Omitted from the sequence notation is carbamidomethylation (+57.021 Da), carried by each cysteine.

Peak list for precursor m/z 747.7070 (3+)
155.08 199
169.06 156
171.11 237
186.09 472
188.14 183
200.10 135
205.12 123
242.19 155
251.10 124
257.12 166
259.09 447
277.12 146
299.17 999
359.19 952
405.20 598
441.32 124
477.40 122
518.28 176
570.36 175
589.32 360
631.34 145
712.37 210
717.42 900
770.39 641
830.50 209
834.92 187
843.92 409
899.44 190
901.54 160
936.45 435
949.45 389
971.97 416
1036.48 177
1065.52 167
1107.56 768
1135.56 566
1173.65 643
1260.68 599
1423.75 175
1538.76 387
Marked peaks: 299.17 [b_3], 717.42 [y_6], 1173.65 [y_11], 1260.68 [y_12], 405.20 [y_3], 186.09 [internal GQ], 259.09 [y_2-H2O], 936.45 [y_17²⁺], 971.97 [y_18²⁺], 1538.76 [y_14], 589.32 [y_5], 171.11 [b_2], 712.37 [y_13²⁺], 830.50 [y_7], 899.44 [y_16-NH3²⁺], 518.28 [y_4], 1423.75 [y_13], 257.12 [internal GQA], 901.54 [y_8], 242.19 [internal IK], 277.12 [internal EF], 200.10 [internal QA], 441.32 [internal KALK], 251.10 [internal YS]
Proposed peptides:
1) IGQAGEFDYSGSQAIKALKEE (prob. 99%)
Mods: none; Monoisotopic mass: 2240.0961 Da; Share of listed intensity explained: 61%; From protein: Multifunctional protein CAD (Cad, B2RQC6); Species: Mus musculus; Observed mass: 2240.099 Da

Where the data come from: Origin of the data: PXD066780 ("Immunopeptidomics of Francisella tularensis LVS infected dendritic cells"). The workflow contained no protease digestion step. What were the spectra measured on? Q Exactive.